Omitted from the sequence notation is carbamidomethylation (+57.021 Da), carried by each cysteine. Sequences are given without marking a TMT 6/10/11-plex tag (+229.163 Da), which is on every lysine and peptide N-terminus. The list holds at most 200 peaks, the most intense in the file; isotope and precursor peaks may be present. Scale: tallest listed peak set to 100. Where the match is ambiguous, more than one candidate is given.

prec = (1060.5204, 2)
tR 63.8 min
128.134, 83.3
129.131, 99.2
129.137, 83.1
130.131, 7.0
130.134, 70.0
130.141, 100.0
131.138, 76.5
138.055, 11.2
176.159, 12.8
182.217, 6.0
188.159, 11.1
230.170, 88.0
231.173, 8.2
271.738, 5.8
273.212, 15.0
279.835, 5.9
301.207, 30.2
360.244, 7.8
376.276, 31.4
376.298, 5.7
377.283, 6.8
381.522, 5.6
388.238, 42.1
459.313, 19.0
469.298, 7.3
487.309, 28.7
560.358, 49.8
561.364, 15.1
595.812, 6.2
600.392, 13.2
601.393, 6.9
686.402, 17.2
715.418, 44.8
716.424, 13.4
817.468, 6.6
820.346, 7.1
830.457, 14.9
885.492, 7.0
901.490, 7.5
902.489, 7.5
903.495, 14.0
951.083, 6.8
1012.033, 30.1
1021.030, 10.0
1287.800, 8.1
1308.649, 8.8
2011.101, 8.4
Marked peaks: y1 +K = 376.276, y3 +PS = 560.358, b1 +A = 301.207, b2 +S = 388.238, b3 +V = 487.309, b4 +L = 600.392, b5 +D = 715.418, b7 +TS = 903.495, y5-H3PO4 = 686.402, y7-H3PO4 = 830.457, y8-H3PO4 = 901.490, b3-H2O = 469.298, b7-H2O = 885.492, a1 = 273.212, a2 = 360.244, a3 = 459.313, tag ion = 230.170, reporter ion = 128.134, reporter ion = 129.131, reporter ion = 129.137, reporter ion = 130.131, reporter ion = 130.134, reporter ion = 130.141, reporter ion = 131.138, tag ion isotope = 231.173, y3 isotope = 561.364, b4 isotope = 601.393, b5 isotope = 716.424, y8-H3PO4 isotope = 902.489
Potential peptides: {"ASVLDTSMSAGSGS(ph)PSK": "95%"}
Molecular formula: C79[13C]8H149N20[15N]2O34PS
Calculated monoisotopic mass: 2119.0274 Da
Precursor mass error: -0.5 ppm
Matched intensity: 86%
Cleavages seen: 8 of 16
Precursor neutral mass: 2119.026 Da
Residues the ladder does not order: T6-S7, M8-S14, P15-S16

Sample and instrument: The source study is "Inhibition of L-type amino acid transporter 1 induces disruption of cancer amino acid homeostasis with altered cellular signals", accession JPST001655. Sampled organism(s): Homo sapiens. The sample: material: biliary tract cancer cells; strain: KKU-100; time: 30 min; extract: Fe(III)-IMAC phosphopeptide enrichment. Proteins were digested with trypsin. The data come from Q Exactive.